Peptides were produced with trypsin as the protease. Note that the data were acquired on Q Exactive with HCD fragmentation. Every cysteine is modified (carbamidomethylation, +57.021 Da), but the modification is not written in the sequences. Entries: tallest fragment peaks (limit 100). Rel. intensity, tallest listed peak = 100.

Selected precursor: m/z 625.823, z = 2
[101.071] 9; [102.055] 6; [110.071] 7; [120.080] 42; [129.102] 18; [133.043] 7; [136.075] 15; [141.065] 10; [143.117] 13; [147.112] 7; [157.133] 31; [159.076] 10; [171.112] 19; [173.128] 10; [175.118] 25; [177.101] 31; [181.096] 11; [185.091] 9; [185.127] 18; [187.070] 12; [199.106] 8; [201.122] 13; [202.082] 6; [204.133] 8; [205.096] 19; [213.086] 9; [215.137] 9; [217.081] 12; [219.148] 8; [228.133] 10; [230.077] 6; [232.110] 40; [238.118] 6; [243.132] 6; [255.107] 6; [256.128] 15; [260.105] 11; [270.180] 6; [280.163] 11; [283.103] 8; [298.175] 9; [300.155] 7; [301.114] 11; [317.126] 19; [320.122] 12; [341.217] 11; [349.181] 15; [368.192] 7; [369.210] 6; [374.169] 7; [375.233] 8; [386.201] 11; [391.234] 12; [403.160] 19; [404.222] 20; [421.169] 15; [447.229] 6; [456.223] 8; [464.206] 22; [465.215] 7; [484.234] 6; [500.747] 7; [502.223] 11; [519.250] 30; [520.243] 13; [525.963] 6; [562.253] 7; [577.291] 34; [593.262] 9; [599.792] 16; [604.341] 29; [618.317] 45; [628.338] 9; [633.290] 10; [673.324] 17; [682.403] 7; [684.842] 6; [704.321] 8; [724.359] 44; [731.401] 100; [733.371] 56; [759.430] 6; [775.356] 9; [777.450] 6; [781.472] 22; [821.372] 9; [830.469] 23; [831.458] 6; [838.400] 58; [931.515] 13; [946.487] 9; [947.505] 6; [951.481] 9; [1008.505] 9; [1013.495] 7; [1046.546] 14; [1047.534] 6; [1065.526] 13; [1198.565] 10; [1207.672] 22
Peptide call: GFDTVLVDTAGR
Confidence: very high, 99%
Formula: C54H87N15O19
Monoisotopic mass: 1249.6303 Da
Bond coverage: 8 of 11
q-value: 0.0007
Measured neutral mass: 1249.631 Da
Cleavage: one end was not made by the enzyme
Fragment annotation: 175.118 -> y1, 404.222 -> y4, 519.250 -> y5, 618.317 -> y6, 731.401 -> y7, 830.469 -> y8, 931.515 -> y9, 1046.546 -> y10, 205.096 -> b2, 320.122 -> b3, 421.169 -> b4, 403.160 -> b4-H2O, 502.223 -> b5-H2O, 177.101 -> a2, 120.080 -> imm F